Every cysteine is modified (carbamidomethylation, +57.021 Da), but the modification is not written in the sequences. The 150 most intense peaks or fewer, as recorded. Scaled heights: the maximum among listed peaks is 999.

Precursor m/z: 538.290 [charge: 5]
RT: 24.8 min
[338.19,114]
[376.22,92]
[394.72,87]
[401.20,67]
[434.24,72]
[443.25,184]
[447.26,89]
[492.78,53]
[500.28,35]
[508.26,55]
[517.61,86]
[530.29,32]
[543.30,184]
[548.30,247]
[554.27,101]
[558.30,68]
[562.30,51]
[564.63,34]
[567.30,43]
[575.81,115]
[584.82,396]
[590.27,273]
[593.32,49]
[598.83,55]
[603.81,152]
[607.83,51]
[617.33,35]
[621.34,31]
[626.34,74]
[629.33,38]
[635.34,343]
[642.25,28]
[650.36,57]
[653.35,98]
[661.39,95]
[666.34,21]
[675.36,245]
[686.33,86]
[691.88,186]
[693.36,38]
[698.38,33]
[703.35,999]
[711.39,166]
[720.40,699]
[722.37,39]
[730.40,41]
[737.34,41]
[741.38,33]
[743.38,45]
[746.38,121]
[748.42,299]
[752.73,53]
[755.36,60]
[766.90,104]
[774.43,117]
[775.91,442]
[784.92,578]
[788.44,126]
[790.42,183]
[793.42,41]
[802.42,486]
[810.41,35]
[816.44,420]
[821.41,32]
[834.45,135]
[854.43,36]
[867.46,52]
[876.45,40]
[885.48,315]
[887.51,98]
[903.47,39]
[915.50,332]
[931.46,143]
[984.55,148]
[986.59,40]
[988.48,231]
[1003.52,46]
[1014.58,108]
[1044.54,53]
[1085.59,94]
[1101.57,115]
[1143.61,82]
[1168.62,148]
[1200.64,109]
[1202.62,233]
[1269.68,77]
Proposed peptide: not identified

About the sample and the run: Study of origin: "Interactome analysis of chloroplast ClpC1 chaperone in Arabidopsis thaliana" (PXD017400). This sample is of Arabidopsis thaliana origin. Experimental condition: material: rosette leaf, StrepTactin affinity eluate. Proteolytic enzyme: trypsin. Acquisition was done on Q Exactive.